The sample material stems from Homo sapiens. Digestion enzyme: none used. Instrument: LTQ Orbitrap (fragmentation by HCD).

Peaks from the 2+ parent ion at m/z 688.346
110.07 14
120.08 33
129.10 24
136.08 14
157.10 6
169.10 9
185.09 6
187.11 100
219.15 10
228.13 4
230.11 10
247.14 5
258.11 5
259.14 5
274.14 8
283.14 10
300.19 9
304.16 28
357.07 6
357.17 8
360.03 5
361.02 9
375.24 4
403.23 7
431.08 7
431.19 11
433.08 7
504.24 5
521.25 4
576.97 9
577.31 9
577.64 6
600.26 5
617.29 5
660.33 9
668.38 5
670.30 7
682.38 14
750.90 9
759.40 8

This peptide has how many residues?
Number of residues: 13.

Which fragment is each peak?
* 120.08 = Imm-F
* 129.10 = a2
* 157.10 = b2
* 169.10 = y2-H2O
* 185.09 = SP internal
* 187.11 = y2
* 219.15 = VF-CO internal
* 228.13 = VQ internal
* 230.11 = TQ internal
* 247.14 = VF internal
* 258.11 = QE internal
* 274.14 = y3
* 304.16 = b3
* 357.17 = VQE internal
* 375.24 = a4
* 403.23 = b4
* 431.19 = TQNS internal
* 504.24 = FVQE internal
* 600.26 = y6-NH3
* 617.29 = y6
* 660.33 = b6
* 759.40 = b7

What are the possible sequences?
* GVFVQEVTQNSPA | almost certain